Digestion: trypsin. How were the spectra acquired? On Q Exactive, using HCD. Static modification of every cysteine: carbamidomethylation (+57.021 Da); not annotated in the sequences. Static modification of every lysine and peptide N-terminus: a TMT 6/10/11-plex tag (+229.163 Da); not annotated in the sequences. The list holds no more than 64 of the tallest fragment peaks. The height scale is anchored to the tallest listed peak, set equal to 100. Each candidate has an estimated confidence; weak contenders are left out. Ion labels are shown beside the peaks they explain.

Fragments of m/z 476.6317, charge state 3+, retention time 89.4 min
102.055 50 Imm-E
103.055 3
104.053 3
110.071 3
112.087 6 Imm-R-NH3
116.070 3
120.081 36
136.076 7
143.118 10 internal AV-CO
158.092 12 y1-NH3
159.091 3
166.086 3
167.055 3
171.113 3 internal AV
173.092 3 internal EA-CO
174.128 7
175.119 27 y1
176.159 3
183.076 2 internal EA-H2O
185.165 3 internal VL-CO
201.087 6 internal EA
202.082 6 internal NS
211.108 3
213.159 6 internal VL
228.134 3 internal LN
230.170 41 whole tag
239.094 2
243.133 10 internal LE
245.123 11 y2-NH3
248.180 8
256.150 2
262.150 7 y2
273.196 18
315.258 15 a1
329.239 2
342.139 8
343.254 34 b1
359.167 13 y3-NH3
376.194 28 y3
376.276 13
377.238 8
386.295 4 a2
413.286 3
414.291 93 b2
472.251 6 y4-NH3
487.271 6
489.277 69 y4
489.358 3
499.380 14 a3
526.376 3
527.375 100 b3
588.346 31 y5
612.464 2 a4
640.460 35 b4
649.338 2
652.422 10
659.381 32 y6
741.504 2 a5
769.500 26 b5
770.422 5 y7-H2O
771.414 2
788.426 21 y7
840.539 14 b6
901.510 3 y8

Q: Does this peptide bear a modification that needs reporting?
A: Negative.

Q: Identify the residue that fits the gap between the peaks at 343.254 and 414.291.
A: A difference of 71.037 is observed; it matches alanine (A), residue mass 71.037.

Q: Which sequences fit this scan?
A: IAILEAVLNSR
Estimated probability: 0.99